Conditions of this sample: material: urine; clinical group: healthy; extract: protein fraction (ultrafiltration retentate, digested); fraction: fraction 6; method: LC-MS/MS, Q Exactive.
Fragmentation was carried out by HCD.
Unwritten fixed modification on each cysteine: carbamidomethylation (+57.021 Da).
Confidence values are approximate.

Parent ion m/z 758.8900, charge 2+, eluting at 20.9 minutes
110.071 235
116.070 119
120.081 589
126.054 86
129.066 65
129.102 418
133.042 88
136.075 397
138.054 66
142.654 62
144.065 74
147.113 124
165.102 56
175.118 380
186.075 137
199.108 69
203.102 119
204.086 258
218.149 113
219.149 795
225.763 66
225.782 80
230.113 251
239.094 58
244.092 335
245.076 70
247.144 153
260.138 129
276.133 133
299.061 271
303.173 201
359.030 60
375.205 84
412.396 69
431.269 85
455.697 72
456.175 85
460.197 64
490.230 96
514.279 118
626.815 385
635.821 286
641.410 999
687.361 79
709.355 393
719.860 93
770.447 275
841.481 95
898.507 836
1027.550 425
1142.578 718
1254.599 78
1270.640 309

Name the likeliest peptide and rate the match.
VFQDEGAEPLKQR, probability 99%

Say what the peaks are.
175.118 = y1 | 303.173 = y2 | 431.269 = y3 | 641.410 = y5 | 770.447 = y6 | 841.481 = y7 | 898.507 = y8 | 1027.550 = y9 | 514.279 = y9^2 | 1142.578 = y10 | 1270.640 = y11 | 635.821 = y11^2 | 709.355 = y12^2 | 247.144 = b2 | 375.205 = b3 | 490.230 = b4 | 626.815 = y11-H2O^2 | 219.149 = a2 | 129.066 = int. GA | 244.092 = int. QD | 245.076 = int. DE | 276.133 = int. FQ | 120.081 = imm(F)

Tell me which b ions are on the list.
b2, b3 and b4.

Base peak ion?
What appears at m/z 641.410 is y5, namely the last 5 residues (PLKQR), charge 1+.

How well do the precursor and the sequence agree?
The expected m/z is 758.8914, making the error -1.8 ppm.

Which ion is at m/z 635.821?
The peak at m/z 635.821 is assigned to y11^2, which represents the last 11 residues (QDEGAEPLKQR), charge 2+.